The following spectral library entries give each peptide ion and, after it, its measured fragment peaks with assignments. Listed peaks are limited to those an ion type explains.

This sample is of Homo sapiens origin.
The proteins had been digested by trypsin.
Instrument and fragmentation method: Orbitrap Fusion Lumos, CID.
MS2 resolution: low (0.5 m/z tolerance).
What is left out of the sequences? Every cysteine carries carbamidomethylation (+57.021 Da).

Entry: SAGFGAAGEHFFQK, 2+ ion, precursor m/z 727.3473
335.2 <0.23> a(4);
363.1 <0.43> b(4);
422.2 <0.28> y(3);
473.2 <0.28> b(6)-H2O;
569.4 <0.40> y(4);
620.0 <0.22> y(11)^2;
648.3 <0.17> y(12)^2;
706.4 <0.60> y(5);
707.3 <0.36> y(5)+i;
718.5 <0.34> p-H2O^2;
885.5 <0.26> b(10);
892.4 <1.00> y(7);
893.4 <0.69> y(7)+i;
963.6 <0.85> y(8);
964.4 <0.37> y(8)+i;
1032.5 <0.43> b(11);
1033.4 <0.21> b(11)+i;
1034.6 <0.32> y(9);
1091.6 <0.78> y(10);
1092.6 <0.40> y(10)+i;
1179.6 <0.21> b(12);
1307.7 <0.21> b(13)
Estimated confidence: very strong

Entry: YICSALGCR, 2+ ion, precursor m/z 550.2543
249.1 <0.56> a(2);
277.2 <0.17> b(2);
392.1 <0.46> y(3);
437.2 <0.29> b(3);
505.3 <0.29> y(4);
576.3 <0.14> y(5);
595.3 <0.13> b(5);
663.4 <0.25> y(6);
708.4 <0.26> b(6);
823.3 <1.00> y(7);
824.4 <0.32> y(7)+i
Estimated confidence: very strong